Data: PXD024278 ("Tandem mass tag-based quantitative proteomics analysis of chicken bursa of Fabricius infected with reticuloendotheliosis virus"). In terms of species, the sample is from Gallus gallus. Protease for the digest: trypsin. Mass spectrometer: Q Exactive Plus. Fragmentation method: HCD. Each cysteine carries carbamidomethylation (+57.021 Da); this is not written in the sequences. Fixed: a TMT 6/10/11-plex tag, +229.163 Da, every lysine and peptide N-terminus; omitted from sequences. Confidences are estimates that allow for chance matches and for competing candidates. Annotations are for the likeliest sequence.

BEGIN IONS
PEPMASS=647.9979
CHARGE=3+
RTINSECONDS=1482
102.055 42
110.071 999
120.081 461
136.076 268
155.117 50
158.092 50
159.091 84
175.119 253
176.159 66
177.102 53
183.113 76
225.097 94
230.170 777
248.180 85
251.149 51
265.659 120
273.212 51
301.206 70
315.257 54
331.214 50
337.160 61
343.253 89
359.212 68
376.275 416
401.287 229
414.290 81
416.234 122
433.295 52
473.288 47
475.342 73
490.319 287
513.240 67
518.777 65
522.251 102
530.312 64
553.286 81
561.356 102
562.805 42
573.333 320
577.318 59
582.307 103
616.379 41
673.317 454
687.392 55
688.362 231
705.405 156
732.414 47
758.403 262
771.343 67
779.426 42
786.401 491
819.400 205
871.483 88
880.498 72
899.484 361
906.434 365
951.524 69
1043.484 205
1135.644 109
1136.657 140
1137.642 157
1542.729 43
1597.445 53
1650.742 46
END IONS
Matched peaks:
ion	m/z
y(1) +R	175.119
y(3) +LL	401.287
y(5) +GD	573.333
y(6) +N[+0.9840]	688.362
y(7) +M	819.400
y(8) +S	906.434
y(9) +H	1043.484
y(9)++	522.251
b(1) +E	359.212
b(2) +G	416.234
b(4) +PC	673.317
b(5) +L	786.401
b(6) +I	899.484
b(7)++ +H	518.777
b(12)++	771.343
y(1)-NH3	158.092
y(9)-H2O++	513.240
b(8)-H2O++	553.286
a(1)	331.214
a(5)	758.403
internal HS	225.097
internal IH	251.149
imm. E	102.055
imm. H	110.071
whole tag	230.170
Putative peptide: EGPCLIHSMN[+0.9840]GDLLR
Assignment confidence: 99%
Chemical formula: C79[13C]4H137N22[15N]O26S2
Theoretical neutral mass: 1940.9651 Da
Precursor mass error: +3.5 ppm
Intensity explained: 60%
Cleavages seen: 11 of 14
From protein: LPS responsive beige-like anchor protein (LRBA, A0A8V0XM98)
Position in protein: 2758-2772
Organism: Gallus gallus